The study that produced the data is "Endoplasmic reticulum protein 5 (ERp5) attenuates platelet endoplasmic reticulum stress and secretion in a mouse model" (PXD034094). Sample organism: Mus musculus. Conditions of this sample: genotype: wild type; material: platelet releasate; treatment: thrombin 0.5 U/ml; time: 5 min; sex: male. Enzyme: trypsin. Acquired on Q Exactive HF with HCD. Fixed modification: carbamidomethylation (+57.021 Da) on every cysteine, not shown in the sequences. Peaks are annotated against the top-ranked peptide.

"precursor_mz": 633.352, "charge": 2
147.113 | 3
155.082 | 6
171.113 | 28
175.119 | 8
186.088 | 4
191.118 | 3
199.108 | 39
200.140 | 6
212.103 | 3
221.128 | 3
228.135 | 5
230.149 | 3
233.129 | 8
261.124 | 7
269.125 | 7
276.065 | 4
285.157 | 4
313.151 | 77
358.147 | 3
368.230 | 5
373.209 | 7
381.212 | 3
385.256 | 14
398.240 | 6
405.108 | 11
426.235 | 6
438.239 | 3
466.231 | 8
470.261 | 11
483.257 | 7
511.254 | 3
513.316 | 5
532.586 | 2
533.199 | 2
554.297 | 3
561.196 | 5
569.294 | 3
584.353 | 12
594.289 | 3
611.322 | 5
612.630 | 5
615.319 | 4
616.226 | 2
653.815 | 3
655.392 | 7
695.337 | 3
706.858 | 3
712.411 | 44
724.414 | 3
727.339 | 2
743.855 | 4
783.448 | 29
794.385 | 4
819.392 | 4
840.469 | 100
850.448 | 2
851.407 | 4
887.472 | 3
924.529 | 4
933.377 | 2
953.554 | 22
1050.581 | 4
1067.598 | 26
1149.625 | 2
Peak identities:
  175.119 y1
  385.256 y3
  513.316 y4
  584.353 y5
  655.392 y6
  712.411 y7
  783.448 y8
  840.469 y9
  953.554 y10
  1067.598 y11
  199.108 b2
  313.151 b3
  426.235 b4
  483.257 b5
  554.297 b6
  611.322 b7
  368.230 y3-NH3
  466.231 b5-NH3
  594.289 b7-NH3
  171.113 a2
  285.157 a3
  398.240 a4
  186.088 AN internal
  200.140 NL-CO internal
  228.135 NL internal
First choice: (+26.02)-TANLGAGAAQPLR (prob. 0.80)
Neutral mass: 1264.689 Da